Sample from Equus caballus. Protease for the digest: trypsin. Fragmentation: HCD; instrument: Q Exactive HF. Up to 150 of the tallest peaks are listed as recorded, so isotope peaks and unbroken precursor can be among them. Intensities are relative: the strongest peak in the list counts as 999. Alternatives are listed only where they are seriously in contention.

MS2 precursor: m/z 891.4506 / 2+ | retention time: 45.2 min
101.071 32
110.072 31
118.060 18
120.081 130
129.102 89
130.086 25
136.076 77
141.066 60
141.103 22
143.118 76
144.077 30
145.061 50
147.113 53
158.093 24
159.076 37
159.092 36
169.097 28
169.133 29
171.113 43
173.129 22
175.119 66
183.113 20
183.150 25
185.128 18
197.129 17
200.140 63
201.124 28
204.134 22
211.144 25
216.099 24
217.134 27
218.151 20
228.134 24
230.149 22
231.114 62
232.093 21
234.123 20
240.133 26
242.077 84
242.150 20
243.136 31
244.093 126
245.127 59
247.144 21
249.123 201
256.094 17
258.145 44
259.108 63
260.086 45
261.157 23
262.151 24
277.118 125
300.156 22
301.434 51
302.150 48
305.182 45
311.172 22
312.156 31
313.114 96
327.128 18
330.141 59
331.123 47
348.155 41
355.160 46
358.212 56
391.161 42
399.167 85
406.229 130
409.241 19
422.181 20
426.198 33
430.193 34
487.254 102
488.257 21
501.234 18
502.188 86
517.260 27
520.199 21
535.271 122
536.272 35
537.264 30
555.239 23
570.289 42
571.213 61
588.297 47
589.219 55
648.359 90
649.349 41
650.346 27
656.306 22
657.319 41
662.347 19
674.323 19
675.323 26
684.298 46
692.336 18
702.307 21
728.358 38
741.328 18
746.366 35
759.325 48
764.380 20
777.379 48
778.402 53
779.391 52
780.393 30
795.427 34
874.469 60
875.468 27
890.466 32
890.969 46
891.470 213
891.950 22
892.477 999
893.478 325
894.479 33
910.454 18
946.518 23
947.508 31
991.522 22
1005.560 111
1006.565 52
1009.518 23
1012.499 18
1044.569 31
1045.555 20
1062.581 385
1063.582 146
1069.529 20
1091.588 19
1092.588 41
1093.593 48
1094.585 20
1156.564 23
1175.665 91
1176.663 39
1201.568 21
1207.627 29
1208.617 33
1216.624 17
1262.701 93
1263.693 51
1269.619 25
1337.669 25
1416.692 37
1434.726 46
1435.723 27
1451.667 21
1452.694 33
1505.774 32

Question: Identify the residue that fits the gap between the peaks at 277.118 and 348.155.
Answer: Here the gap is 71.037, a match for alanine (A) with its residue mass of 71.037.

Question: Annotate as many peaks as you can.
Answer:
147.113,y1 +K
218.151,y2 +A
305.182,y3 +S
406.229,y4 +T
535.271,y5 +E
648.359,y6 +L
795.427,y7 +F
1005.560,y9 +IP
1062.581,y10 +G
1175.665,y11 +L
1262.701,y12 +S
1505.774,y14 +AD[Carbamidomethyl]
277.118,b2 +EF
348.155,b3 +A
520.199,b4 +D[Carbamidomethyl]
129.102,y1-H2O
130.086,y1-NH3
200.140,y2-H2O
201.124,y2-NH3
517.260,y5-H2O
778.402,y7-NH3
874.469,y8-H2O
1044.569,y10-H2O
1045.555,y10-NH3
259.108,b2-H2O
330.141,b3-H2O
502.188,b4-H2O
589.219,b5-H2O
702.307,b6-H2O
759.325,b7-H2O
249.123,a2
141.066,int. SA-H2O
143.118,int. LG-CO
159.076,int. SA
171.113,int. LG
183.150,int. IP-CO
211.144,int. IP
216.099,int. AD[Carbamidomethyl]-CO
217.134,int. PF-CO
232.093,int. D[Carbamidomethyl]S-CO
240.133,int. SLG-H2O
242.077,int. D[Carbamidomethyl]S-H2O
244.093,int. AD[Carbamidomethyl]
245.127,int. PF
258.145,int. SLG
260.086,int. D[Carbamidomethyl]S
261.157,int. FL
313.114,int. AD[Carbamidomethyl]S-H2O
331.123,int. AD[Carbamidomethyl]S
358.212,int. IPF
391.161,int. FAD[Carbamidomethyl]
430.193,int. D[Carbamidomethyl]SLG
487.254,int. PFLE
120.081,immonium F
488.257,int. PFLE M+1
536.272,y5 M+1
875.468,y8-H2O M+1
1006.565,y9 M+1
1063.582,y10 M+1
1176.663,y11 M+1

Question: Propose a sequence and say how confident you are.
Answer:
  EFAD[Carbamidomethyl]SLGIPFLETSAK: highly likely, 90%

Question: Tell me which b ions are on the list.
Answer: b2, b3 and b4.

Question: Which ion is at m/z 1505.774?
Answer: m/z 1505.774 represents y14, namely the last 14 residues (ADSLGIPFLETSAK), charge 1+.